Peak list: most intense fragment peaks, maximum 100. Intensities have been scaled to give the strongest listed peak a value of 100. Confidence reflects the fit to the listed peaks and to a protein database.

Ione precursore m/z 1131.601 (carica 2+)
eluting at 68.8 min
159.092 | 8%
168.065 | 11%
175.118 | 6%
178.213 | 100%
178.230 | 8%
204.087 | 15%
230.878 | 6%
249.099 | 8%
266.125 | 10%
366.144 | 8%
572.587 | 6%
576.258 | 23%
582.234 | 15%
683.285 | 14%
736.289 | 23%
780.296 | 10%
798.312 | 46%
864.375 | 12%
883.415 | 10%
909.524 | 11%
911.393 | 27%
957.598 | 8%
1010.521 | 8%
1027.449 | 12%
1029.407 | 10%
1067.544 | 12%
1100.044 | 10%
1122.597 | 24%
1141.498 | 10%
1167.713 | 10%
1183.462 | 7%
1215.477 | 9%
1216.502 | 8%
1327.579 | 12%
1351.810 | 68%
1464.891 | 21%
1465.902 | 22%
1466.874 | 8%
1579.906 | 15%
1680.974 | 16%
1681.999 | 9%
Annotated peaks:
* 957.60 = y8
* 1167.71 = y10
* 1351.81 = y12
* 1464.89 = y13
* 1579.91 = y14
* 1680.97 = y15
* 909.52 = y16 2+
* 582.23 = b5
* 683.29 = b6
* 798.31 = b7
* 911.39 = b8
* 780.30 = b7-H2O
* 1122.60 = p-H2O 2+
* 1465.90 = y13 iso1
Proposed sequence: C[+39.9949]TVTHTDLPSPLKQTISRPK
Chance of being right: 35%
Measured neutral mass: 2261.187 Da

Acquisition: Organism: Macaca mulatta. Experimental condition: material: depleted plasma; health: cortical injury of primary motor cortex; time: 14 days after injury (before second infusion). The digesting enzyme was trypsin. The mass spectrometer used was Orbitrap Fusion Lumos, with HCD as the fragmentation method.